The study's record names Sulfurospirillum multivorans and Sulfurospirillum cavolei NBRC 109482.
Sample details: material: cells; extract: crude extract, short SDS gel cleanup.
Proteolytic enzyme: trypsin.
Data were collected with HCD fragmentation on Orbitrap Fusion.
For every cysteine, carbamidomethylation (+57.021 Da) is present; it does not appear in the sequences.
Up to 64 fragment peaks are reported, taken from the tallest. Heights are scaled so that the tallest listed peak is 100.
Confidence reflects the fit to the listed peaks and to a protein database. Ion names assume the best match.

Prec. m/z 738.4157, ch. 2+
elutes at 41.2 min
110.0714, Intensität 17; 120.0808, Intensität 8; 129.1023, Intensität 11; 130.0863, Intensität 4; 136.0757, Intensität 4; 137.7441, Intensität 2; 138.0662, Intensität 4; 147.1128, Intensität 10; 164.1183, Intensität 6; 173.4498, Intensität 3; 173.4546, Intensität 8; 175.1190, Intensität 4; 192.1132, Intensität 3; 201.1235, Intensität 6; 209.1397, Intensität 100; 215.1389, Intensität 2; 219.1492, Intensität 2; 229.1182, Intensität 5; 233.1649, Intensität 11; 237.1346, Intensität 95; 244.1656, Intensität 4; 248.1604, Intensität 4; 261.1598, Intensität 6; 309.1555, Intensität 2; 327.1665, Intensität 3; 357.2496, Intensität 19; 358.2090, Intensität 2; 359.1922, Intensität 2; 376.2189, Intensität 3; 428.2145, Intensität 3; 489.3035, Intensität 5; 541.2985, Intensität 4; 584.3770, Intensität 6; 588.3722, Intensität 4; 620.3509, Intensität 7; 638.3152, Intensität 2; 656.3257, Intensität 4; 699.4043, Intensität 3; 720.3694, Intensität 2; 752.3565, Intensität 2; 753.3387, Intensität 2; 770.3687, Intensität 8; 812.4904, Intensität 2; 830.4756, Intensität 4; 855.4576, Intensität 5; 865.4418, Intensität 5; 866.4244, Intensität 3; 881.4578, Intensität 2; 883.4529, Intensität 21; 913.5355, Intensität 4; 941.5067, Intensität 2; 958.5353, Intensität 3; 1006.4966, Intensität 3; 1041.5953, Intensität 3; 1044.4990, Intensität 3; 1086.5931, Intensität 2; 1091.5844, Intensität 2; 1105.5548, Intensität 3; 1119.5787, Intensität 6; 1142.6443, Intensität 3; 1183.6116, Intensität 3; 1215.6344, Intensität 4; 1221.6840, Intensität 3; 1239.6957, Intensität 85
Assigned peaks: 147.1128 [y(1)+ +K] | 357.2496 [y(3)+ +PL] | 584.3770 [y(5)+ +NI] | 699.4043 [y(6)+ +D] | 812.4904 [y(7)+ +L] | 913.5355 [y(8)+ +T] | 1041.5953 [y(9)+ +Q] | 1142.6443 [y(10)+ +T] | 1239.6957 [y(11)+ +P] | 620.3509 [y(11)++] | 237.1346 [b(2)+ +HV] | 1006.4966 [b(9)+] | 1119.5787 [b(10)+ +I] | 129.1023 [y(1)-H2O+] | 130.0863 [y(1)-NH3+] | 1221.6840 [y(11)-H2O+] | 209.1397 [a(2)+] | 1091.5844 [a(10)+] | 201.1235 [int LD-CO] | 215.1389 [int TL] | 229.1182 [int LD] | 309.1555 [int PTQ-H2O] | 327.1665 [int PTQ] | 428.2145 [int PTQT] | 541.2985 [int PTQTL] | 656.3257 [int PTQTLD] | 110.0714 [H immonium]
Proposed peptide: HVPTQTLDNIPLK 99%
PTMs: none
Calculated mass: 1474.8144 Da
Explained intensity: 72%
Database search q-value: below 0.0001
From protein: Selenocysteine binding receptor (SMUL_2905, A0AA86AQZ5)
Location: 347-359
Organism: Sulfurospirillum multivorans
Order not shown by the fragments: H1-V2, P11-L12